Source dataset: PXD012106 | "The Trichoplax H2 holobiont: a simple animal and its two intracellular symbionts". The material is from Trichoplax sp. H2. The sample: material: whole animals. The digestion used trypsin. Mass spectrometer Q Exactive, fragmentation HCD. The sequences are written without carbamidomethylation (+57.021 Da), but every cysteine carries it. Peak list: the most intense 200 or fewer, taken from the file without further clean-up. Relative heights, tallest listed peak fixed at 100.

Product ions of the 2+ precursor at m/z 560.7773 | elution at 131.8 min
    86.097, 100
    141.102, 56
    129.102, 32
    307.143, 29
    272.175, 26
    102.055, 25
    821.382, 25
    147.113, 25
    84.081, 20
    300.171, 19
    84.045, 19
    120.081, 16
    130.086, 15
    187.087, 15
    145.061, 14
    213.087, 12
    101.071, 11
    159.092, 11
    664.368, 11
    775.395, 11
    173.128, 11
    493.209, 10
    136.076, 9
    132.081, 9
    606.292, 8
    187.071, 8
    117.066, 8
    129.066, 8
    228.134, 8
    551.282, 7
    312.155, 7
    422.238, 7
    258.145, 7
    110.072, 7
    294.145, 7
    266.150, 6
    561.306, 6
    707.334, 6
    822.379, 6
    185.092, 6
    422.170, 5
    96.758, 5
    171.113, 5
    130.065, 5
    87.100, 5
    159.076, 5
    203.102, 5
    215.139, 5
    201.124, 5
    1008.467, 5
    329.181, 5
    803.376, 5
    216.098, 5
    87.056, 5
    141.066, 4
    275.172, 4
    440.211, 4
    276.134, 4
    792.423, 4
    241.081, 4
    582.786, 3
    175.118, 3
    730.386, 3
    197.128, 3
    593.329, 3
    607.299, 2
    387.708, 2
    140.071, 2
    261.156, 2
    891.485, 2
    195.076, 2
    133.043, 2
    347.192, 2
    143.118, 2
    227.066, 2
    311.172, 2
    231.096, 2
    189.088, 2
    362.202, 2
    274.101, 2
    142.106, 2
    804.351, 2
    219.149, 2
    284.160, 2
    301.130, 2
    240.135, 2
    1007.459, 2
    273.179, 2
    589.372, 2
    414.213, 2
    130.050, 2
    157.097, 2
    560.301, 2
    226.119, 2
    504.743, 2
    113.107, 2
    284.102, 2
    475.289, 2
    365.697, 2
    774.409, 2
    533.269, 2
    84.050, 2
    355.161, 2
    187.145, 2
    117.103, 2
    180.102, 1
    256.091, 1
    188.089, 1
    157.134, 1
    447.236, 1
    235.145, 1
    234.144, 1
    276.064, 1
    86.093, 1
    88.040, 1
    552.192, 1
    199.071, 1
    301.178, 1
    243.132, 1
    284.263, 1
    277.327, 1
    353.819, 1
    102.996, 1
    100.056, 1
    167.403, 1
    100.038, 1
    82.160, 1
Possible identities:
* LWNTLADCK - 99%
Chemical formula: C49H77N13O15S; Precursor mass error: +1.6 ppm; Bonds covered: 8 of 8
Ion assignments:
147.11 → y(1)
307.14 → y(2)
422.17 → y(3)
493.21 → y(4)
606.29 → y(5)
707.33 → y(6)
821.38 → y(7)
1007.46 → y(8)
300.17 → b(2)
414.21 → b(3)
129.10 → y(1)-H2O
130.09 → y(1)-NH3
803.38 → y(7)-H2O
804.35 → y(7)-NH3
272.18 → a(2)
311.17 → int(NTL-H2O)
329.18 → int(NTL)
84.08 → imm K-NH3
86.10 → imm L/I
87.06 → imm N
88.04 → imm D
133.04 → imm C(cam)
159.09 → imm W
87.10 → imm L/I+i
273.18 → a(2)+i
301.18 → b(2)+i
607.30 → y(5)+i
822.38 → y(7)+i
Probably co-isolated: ETVQIEFQK, 2+, precursor 561.30. Ions: b(2) 231.10, y(2) 275.17, y(3) 422.24, y(4) 551.28, y(5) 664.37, y(6) 792.42